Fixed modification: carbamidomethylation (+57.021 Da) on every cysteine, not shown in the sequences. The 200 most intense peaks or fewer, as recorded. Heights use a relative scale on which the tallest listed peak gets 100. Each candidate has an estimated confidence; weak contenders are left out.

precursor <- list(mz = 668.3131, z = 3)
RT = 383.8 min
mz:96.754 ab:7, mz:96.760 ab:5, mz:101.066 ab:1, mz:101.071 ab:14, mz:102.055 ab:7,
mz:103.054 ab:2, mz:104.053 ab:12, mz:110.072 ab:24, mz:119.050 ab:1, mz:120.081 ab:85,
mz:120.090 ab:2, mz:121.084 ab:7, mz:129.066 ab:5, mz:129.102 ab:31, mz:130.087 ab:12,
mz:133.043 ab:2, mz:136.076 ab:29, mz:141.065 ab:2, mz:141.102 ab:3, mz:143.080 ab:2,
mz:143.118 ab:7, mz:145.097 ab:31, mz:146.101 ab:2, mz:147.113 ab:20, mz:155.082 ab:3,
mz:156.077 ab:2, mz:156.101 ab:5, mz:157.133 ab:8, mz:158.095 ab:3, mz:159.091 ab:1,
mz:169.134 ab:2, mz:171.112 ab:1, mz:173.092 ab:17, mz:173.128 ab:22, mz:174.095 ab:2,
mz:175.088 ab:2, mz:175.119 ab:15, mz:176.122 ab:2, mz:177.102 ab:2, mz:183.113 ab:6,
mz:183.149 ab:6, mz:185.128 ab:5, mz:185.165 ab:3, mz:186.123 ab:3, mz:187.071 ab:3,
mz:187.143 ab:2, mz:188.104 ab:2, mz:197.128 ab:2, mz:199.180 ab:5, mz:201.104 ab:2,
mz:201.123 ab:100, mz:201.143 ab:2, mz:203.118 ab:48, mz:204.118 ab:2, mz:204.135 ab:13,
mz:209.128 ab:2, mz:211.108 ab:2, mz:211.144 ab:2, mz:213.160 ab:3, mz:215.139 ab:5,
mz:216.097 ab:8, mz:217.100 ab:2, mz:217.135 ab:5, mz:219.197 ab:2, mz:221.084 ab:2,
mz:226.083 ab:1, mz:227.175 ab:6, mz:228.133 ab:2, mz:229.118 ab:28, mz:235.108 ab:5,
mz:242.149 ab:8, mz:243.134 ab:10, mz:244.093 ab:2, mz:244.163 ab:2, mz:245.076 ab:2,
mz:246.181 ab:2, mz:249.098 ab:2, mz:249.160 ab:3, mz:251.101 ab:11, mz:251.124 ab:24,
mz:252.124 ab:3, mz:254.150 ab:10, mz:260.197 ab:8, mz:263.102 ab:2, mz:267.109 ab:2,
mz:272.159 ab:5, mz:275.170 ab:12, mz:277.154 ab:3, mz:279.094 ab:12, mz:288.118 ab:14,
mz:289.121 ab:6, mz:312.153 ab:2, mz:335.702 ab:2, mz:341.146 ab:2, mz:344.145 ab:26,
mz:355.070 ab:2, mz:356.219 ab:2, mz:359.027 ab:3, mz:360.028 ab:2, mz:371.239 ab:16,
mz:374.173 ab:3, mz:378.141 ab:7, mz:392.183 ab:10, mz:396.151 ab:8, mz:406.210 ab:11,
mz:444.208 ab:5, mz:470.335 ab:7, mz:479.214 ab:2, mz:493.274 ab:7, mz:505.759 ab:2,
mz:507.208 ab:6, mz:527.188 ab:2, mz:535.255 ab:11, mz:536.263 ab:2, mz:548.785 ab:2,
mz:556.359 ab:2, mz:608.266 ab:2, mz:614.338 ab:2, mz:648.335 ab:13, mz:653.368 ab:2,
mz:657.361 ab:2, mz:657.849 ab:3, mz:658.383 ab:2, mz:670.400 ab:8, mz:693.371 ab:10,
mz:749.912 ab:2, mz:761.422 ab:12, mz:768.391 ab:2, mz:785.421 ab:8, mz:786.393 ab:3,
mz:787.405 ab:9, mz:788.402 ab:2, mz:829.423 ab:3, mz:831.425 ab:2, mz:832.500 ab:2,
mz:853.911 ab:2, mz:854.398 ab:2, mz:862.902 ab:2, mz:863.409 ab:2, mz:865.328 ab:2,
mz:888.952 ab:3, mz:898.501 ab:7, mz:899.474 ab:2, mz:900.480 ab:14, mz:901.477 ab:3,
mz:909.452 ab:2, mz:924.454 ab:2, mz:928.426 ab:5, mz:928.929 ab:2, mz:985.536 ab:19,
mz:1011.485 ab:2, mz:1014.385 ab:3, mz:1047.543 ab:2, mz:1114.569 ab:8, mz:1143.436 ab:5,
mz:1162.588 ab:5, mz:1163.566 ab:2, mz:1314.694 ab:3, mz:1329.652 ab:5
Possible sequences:
- FMEEHPGGEEVLLEMAGK, 99%
Modifications: none; Formula: C87H135N21O29S2; Error: -0.1 ppm; Intensity explained: 31%; Backbone bonds with an ion: 12 of 17; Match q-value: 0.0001; Precursor neutral mass: 2001.917 Da
Peak annotations: E immonium at 102.055, M immonium at 104.053, H immonium at 110.072, F immonium at 120.081, F immonium isotope at 121.084, y1-H2O at 129.102, y1-NH3 at 130.087, y1 at 147.113, y2-H2O at 186.123, y2 at 204.135, int(GGE-H2O) at 226.083, int(GGE) at 244.093, a2 at 251.124, y3 at 275.170, int(PGGE) at 341.146, int(LLE) at 356.219, int(LEM) at 374.173, int(EEH-H2O) at 378.141, int(EEH) at 396.151, y4 at 406.210, int(MEEH) at 527.188, y5 at 535.255, y5 isotope at 536.263, y6 at 648.335, y7 at 761.422, y16-H2O²⁺ at 853.911, y16-NH3²⁺ at 854.398, y16²⁺ at 862.902, y16²⁺ isotope at 863.409, y17²⁺ at 928.426, y17²⁺ isotope at 928.929, b9 at 1014.385, b10 at 1143.436, y13 at 1329.652
Likely also present: DIDYLASLESLDNGKPVR [z=3] - y1 at 175.119, b2 at 229.118, b3 at 344.145, y3 at 371.239, b4 at 507.208, y6 at 670.400, y7 at 785.421, y8 at 898.501, y9 at 985.536, y12 at 1314.694

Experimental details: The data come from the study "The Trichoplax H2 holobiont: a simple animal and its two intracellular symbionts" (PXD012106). In terms of species, the sample is from Trichoplax sp. H2. The sample: material: whole animals. Proteolytic enzyme: trypsin. Tandem mass spectra were obtained on Q Exactive by means of HCD fragmentation.